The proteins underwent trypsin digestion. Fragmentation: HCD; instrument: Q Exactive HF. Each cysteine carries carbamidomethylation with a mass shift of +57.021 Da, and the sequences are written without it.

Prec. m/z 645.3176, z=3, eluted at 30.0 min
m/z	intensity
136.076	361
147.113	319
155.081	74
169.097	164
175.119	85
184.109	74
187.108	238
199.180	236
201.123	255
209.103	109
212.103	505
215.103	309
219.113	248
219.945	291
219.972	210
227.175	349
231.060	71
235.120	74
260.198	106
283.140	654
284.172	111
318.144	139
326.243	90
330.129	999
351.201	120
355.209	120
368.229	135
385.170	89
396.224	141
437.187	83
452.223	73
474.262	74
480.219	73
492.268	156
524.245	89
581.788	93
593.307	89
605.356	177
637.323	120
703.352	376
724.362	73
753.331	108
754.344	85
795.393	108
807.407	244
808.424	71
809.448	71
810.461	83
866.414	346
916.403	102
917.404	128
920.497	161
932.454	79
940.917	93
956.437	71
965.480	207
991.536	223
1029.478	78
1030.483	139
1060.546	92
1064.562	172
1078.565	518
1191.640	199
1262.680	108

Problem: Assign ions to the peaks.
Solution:
330.129 b3
283.140 int. PNA
1078.565 y10
703.352 y6-17
147.113 y1
215.103 b2
807.407 y7
187.108 a2
991.536 y9
1191.640 y11
605.356 y5
920.497 y8
492.268 y4
396.224 int. PNAL
355.209 y3
284.172 y2
1262.680 y12
1060.546 y10-18

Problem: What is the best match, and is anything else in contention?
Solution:
1) VDDMPNALSALSDLHAHK (confident)

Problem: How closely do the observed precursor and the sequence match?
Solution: m/z calculated: 645.3194. Resulting error: -2.8 ppm.